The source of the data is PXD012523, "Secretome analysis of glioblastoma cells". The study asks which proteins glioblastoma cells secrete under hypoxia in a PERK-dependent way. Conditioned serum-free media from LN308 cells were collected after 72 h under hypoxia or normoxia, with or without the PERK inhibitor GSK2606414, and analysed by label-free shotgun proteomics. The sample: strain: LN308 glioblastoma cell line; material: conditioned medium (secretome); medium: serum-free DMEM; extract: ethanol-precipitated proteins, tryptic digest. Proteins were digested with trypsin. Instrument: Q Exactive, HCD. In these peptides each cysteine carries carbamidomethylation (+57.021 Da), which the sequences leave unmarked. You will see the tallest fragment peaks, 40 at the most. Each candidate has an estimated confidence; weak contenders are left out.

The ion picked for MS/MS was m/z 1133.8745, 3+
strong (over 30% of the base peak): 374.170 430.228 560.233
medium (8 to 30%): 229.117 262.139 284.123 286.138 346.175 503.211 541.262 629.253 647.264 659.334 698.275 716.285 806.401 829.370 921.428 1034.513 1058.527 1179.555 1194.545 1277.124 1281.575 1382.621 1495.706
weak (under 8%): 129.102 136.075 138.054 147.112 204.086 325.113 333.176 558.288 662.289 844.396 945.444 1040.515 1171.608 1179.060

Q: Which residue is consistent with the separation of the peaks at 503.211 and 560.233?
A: The peaks are 57.022 apart, matching glycine (G) with residue mass 57.021.

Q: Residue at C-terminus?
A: K = lysine.

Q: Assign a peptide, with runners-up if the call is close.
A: [Gln->pyro-Glu]-QYVEGSSIPVPTHYYSIITSCLDFTQPADK
Certainty: secure, 99%

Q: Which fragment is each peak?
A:
* 129.102 = y1-H2O
* 136.075 = imm. Y
* 147.112 = y1
* 229.117 = int VE
* 262.139 = y2
* 284.123 = int PAD
* 286.138 = int VEG
* 333.176 = y3
* 346.175 = a3
* 374.170 = b3
* 430.228 = y4
* 503.211 = b4
* 541.262 = y5-NH3
* 558.288 = y5
* 560.233 = b5
* 629.253 = b6-H2O
* 647.264 = b6
* 659.334 = y6
* 662.289 = int PTHYY
* 716.285 = b7-H2O
* 806.401 = y7
* 829.370 = b8-H2O
* 921.428 = y8
* 1034.513 = y9
* 1179.060 = y20++
* 1179.555 = y20++ isotope
* 1194.545 = y10
* 1277.124 = y22++
* 1281.575 = y11
* 1382.621 = y12
* 1495.706 = y13

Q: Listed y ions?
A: y1, y2, y3, y4, y5, y6, y7, y8, y9, y10, y11, y12, y13, y20 and y22.

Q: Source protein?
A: Autotaxin (ENPP2, Q13822), residues 755 to 784.

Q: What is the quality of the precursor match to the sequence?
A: The theoretical value, m/z 1133.8745, yields a relative error of 0.0 ppm.